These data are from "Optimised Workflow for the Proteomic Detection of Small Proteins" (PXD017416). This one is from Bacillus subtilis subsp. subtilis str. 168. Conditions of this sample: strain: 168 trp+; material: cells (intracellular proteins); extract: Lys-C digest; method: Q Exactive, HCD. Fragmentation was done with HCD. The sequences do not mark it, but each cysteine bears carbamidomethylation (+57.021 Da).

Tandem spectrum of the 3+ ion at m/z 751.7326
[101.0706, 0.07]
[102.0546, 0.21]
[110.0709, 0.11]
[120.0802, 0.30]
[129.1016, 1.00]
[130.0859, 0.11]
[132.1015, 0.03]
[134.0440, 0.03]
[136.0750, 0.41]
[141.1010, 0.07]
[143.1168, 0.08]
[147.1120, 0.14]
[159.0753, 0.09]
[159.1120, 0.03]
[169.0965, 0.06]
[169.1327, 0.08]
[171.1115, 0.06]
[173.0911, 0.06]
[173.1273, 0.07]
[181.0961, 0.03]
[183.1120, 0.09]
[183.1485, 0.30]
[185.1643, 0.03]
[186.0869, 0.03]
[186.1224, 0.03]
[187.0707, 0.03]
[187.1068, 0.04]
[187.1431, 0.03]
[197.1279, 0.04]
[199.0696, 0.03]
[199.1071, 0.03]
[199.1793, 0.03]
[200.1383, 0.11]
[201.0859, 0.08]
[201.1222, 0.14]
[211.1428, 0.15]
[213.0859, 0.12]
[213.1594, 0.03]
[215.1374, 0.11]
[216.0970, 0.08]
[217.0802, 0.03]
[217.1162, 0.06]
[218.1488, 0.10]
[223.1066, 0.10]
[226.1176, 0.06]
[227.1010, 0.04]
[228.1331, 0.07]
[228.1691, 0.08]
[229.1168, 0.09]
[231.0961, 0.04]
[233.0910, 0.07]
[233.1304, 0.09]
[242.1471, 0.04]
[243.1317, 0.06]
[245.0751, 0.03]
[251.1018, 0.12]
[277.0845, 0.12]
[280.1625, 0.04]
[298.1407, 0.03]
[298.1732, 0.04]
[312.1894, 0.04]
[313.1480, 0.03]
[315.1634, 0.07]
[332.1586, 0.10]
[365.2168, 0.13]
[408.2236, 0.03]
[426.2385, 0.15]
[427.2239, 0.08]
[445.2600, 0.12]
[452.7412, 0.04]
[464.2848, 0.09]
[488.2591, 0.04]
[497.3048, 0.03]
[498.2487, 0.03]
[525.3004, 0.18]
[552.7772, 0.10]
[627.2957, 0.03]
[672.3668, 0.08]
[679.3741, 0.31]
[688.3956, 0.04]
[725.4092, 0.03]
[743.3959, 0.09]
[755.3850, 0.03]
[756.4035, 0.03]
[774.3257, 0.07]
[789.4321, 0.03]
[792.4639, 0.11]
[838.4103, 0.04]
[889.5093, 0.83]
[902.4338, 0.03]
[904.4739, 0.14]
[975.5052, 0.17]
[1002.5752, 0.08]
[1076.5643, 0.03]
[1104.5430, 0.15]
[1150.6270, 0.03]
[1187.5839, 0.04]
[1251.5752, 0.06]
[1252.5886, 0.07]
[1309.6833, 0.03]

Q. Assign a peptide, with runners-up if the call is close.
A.
  YSVKPLTDAEM(+15.99)LPLSQVFAK [0.99]

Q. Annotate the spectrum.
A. y1-H2O 129.1016, y8 889.5093, immonium Y 136.0750, y6 679.3741, internal-PL-CO 183.1485, immonium F 120.0802, immonium E 102.0546, internal-PLSQV 525.3004, b9 975.5052, internal-PL 211.1428, b10 1104.5430, y1 147.1120, b8 904.4739, y2-NH3 201.1222, y3 365.2168, b2 251.1018, y8(2+) 445.2600, internal-EM(+15.99) 277.0845, y7 792.4639, y2-H2O 200.1383, y1-NH3 130.0859, internal-LT 215.1374, a2 223.1066, b3-H2O 332.1586, b10(2+) 552.7772, y2 218.1488, y4 464.2848, internal-DA-CO 159.0753, y3(2+) 183.1120, internal-SQ 216.0970, internal-AE 201.0859, internal-PLSQVF 672.3668, internal-VK 228.1691, immonium Q 101.0706, internal-SQV 315.1634, internal-QV 228.1331, b2-H2O 233.0910, internal-SV-H2O 169.0965, internal-AE-CO 173.0911, internal-LT-H2O 197.1279, b6 688.3956, b9(2+) 488.2591, b8(2+) 452.7412, b11-CH4SO 1187.5839, internal-SV 187.1068, internal-PLS-H2O 280.1625, internal-PLT 312.1894, internal-PLS 298.1732, internal-DA 187.0707, internal-PLTDAE 627.2957, internal-TD-H2O 199.0696, internal-SV-CO 159.1120, internal-TD 217.0802, internal-LT-CO 187.1431, a10 1076.5643

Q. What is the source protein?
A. ATP synthase subunit delta (atpH, P37811), residues 112 to 131.

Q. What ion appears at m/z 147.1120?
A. m/z 147.1120 represents y1, namely the last residue (K), charge 1+.

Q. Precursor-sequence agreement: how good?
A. Against the calculated m/z of 751.7327, the error is -0.1 ppm.

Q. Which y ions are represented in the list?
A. y1, y2, y3, y4, y6, y7 and y8.